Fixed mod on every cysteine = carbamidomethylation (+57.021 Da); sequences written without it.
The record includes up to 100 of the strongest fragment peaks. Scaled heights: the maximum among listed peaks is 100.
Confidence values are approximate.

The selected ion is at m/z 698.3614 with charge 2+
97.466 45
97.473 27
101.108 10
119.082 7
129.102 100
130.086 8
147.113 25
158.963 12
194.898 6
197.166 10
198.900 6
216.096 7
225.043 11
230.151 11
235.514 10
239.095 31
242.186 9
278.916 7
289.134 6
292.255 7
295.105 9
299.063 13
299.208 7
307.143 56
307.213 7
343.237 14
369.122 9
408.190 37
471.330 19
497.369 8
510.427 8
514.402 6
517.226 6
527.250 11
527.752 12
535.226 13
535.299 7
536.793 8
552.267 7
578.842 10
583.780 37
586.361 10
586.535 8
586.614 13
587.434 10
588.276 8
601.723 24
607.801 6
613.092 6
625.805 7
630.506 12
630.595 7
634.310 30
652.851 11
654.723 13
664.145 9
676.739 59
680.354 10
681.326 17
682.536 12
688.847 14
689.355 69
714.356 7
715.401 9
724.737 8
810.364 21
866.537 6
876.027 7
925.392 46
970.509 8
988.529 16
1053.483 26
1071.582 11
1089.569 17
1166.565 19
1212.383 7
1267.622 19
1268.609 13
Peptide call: KTLKDESSVTCK (99%)
Modifications: only the fixed ones
Molecular formula: C57H102N16O22S
Monoisotopic mass: 1394.7075 Da
Mass error: +0.5 ppm
Cleavages seen: 9 of 11
Organism: Homo sapiens
Measured neutral mass: 1394.708 Da
Order not fixed by the main ion series: S7-V9
Assignments: 129.102 y1-H2O | 689.355 precursor-H2O++ | 307.143 y2 | 925.392 y8 | 583.780 y10++ | 408.190 y3 | 634.310 y11++ | 1053.483 y9 | 147.113 y1 | 810.364 y7 | 1166.565 y10 | 471.330 b4 | 1267.622 y11 | 1089.569 b10 | 681.326 y6 | 988.529 b9 | 343.237 b3 | 1268.609 y11 iso1 | 527.752 y9++ iso1 | 527.250 y9++ | 1071.582 b10-H2O | 230.151 b2 | 101.108 a1 | 586.361 b5 | 242.186 int LK | 715.401 b6 | 536.793 b10-NH3++ | 130.086 y1-NH3 | 970.509 b9-H2O | 625.805 y11-NH3++ | 289.134 y2-H2O

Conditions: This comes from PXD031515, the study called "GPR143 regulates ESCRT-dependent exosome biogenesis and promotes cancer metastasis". Origin (species): Homo sapiens. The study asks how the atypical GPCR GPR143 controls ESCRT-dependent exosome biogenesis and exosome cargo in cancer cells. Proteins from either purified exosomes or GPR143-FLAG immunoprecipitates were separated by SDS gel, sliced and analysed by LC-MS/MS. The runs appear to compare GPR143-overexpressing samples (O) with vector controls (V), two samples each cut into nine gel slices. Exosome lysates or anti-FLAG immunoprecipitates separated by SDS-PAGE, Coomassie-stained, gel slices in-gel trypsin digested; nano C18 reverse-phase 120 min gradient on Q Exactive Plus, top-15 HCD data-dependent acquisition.